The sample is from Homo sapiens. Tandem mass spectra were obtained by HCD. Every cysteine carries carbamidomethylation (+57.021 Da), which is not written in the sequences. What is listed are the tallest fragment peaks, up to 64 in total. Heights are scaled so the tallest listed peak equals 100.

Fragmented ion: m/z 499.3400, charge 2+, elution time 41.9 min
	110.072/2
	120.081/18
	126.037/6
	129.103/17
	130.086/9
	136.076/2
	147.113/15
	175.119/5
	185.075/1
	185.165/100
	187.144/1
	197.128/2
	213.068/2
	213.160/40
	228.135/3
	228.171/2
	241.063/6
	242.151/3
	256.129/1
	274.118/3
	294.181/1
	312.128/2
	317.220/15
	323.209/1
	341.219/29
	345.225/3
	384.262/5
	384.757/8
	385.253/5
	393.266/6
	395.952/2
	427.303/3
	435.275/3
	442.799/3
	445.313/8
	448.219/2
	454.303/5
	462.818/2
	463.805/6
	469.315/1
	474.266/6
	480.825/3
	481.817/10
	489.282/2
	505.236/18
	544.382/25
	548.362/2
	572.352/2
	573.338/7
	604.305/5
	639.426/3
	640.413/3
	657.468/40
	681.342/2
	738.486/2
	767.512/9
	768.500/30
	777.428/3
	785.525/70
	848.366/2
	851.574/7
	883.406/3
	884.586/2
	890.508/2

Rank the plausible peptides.
* LVQIVKGLK: fairly confident, 90%

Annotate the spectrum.
147.113 -> y1 +K; 317.220 -> y3 +GL; 445.313 -> y4 +K; 544.382 -> y5 +V; 657.468 -> y6 +I; 785.525 -> y7 +Q; 393.266 -> y7++; 884.586 -> y8 +V; 442.799 -> y8++; 213.160 -> b2 +LV; 341.219 -> b3 +Q; 454.303 -> b4 +I; 738.486 -> b7 +VKG; 851.574 -> b8 +L; 129.103 -> y1-H2O; 130.086 -> y1-NH3; 427.303 -> y4-H2O; 768.500 -> y7-NH3; 384.757 -> y7-NH3++; 323.209 -> b3-H2O; 185.165 -> a2; 228.135 -> int(VQ); 228.171 -> int(VK); 242.151 -> int(QI); 469.315 -> int(QIVK)